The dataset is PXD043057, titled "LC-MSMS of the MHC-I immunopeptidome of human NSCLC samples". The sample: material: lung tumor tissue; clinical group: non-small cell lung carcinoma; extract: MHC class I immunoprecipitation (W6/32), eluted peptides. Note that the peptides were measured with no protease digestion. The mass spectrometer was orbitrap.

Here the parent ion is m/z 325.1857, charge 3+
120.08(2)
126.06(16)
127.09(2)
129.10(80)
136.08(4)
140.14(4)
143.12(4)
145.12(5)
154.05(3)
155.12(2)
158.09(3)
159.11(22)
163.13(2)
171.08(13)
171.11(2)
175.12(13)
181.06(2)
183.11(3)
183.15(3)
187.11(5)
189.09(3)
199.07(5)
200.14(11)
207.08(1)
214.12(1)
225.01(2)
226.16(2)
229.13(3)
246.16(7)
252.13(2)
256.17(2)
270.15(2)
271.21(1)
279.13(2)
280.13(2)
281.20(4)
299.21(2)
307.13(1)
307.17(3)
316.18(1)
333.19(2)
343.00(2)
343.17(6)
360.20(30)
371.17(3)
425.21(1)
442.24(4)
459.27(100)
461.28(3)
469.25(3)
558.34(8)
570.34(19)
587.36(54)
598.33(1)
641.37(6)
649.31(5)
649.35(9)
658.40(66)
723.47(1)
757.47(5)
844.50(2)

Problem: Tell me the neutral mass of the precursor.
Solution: Take the m/z, subtract 1.00728, multiply what remains by 3, and you get 972.535 Da.

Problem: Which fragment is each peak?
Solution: 143.12 internal VA-CO; 158.09 y(1)-NH3; 159.11 internal SV-CO; 171.11 internal VA; 175.12 y(1); 187.11 internal SV; 189.09 a(2); 199.07 b(2)-H2O; 200.14 internal AK; 214.12 internal VN; 229.13 y(2)-NH3; 246.16 y(2); 299.21 internal VAK; 343.17 y(3)-NH3; 360.20 y(3); 442.24 y(4)-NH3; 459.27 y(4); 570.34 y(5)-NH3; 587.36 y(5); 641.37 y(6)-NH3; 658.40 y(6); 757.47 y(7); 844.50 y(8)

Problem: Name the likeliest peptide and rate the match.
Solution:
  ESVAKVNAR	confident, 99%

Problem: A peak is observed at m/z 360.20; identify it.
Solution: You are looking at y(3) at m/z 360.20, which corresponds to the last 3 residues (NAR), charge 1+.

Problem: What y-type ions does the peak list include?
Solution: y1, y2, y3, y4, y5, y6, y7 and y8.

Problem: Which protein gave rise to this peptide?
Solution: Sciellin (SCEL, O95171), residues 331 to 339.

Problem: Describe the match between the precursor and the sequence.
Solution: Against the calculated m/z of 325.1857, the error is 0.0 ppm.